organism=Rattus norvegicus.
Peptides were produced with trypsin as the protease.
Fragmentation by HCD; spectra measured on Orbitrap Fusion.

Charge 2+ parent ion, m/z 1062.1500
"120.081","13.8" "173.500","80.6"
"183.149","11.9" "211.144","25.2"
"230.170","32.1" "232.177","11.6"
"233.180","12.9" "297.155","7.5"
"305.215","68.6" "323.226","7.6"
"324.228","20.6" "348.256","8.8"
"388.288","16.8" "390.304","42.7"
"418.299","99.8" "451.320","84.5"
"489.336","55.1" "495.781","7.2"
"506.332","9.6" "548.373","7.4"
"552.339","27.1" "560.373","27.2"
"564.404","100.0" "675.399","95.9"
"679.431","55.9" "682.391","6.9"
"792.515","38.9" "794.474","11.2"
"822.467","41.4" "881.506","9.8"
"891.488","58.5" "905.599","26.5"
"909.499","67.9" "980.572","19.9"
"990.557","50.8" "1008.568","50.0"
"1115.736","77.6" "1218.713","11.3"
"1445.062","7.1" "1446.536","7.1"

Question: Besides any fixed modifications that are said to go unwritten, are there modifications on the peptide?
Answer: Yes. The peptide carries the following: a TMTpro tag on the N-terminus and a TMTpro tag on K14.

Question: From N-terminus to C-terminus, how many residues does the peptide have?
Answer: 14 residues in total.

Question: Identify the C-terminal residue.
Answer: It is lysine (K).

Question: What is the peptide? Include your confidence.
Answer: (+304.21)-LAADFSVPLIIDIK(+304.21)
Estimated confidence: 0.99

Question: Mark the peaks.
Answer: 564.404 [y2], 418.299 [b1], 675.399 [b4], 451.320 [y1], 1115.736 [y7], 305.215 [cleaved tag], 909.499 [b6], 891.488 [b6-18], 679.431 [y3], 489.336 [b2], 990.557 [b7-18], 1008.568 [b7], 390.304 [a1], 822.467 [b5], 792.515 [y4], 560.373 [b3], 552.339 [internal-PLIID], 905.599 [y5], 211.144 [internal-PL], 324.228 [internal-PLI], 980.572 [a7], 120.081 [immonium F], 183.149 [internal-PL-28], 1218.713 [b9], 794.474 [a5], 881.506 [a6]

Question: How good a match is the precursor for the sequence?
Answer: Against the calculated m/z of 1062.1522, the error is -2.1 ppm.

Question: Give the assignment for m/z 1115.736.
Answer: m/z 1115.736 corresponds to y7, i.e. the last 7 residues (PLIIDIK), charge 1+.

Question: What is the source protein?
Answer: Multifunctional protein CAD (Cad, A0A8I5ZMM2), residues 1497 to 1510.